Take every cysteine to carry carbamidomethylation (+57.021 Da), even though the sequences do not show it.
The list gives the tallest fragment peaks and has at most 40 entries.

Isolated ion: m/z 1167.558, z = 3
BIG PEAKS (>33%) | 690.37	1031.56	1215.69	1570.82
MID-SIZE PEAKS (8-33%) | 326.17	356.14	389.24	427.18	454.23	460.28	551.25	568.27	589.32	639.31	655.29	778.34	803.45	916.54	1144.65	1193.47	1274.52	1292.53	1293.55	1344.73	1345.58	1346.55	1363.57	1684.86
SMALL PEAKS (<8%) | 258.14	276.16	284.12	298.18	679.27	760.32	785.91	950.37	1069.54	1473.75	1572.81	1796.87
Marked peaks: 276.16: y2 +EK; 389.24: y3 +I; 460.28: y4 +A; 589.32: y5 +E; 690.37: y6 +T; 803.45: y7 +I; 916.54: y8 +L; 1031.56: y9 +D; 1144.65: y10 +L; 1215.69: y11 +A; 1344.73: y12 +E; 1473.75: y13 +E; 1570.82: y14 +P; 785.91: y14(2+); 1684.86: y15 +N; 1069.54: y19(2+); 679.27: b7; 778.34: b8 +V; 950.37: b10 +GD; 1193.47: b13 +EGG; 1292.53: b14 +V; 1363.57: b15 +A; 258.14: y2-18; 760.32: b8-18; 1274.52: b14-18; 1345.58: b15-18; 1346.55: b15-17; 284.12: int(APD); 326.17: int(PDI); 356.14: int(PEE); 427.18: int(PEEA); 454.23: int(PDIQ); 568.27: int(PDIQN); 655.29: int(PEEALD)
ID: YGQSAGN(deam)VGDEGGVAPDIQNPEEALDLITEAIEK
Confidence in the match: more likely than not, 80%
Other contenders: YGQ(deam)SAGNVGDEGGVAPDIQNPEEALDLITEAIEK [less likely, 15%]
These differ only in where the modification sits.
Protein: Enolase (SMACR_00379, A0A8S8ZQ61) | Protein positions: 201-234 | Species: Sordaria macrospora

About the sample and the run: The sample was taken from Sordaria macrospora. Sample conditions: strain: R19027 (wild type); genotype: wild type; genome: PRJNA391581; material: mycelium; time: 7 days; medium: BMM liquid medium; method: trypsin digestion, pH 8. For digestion, trypsin was used.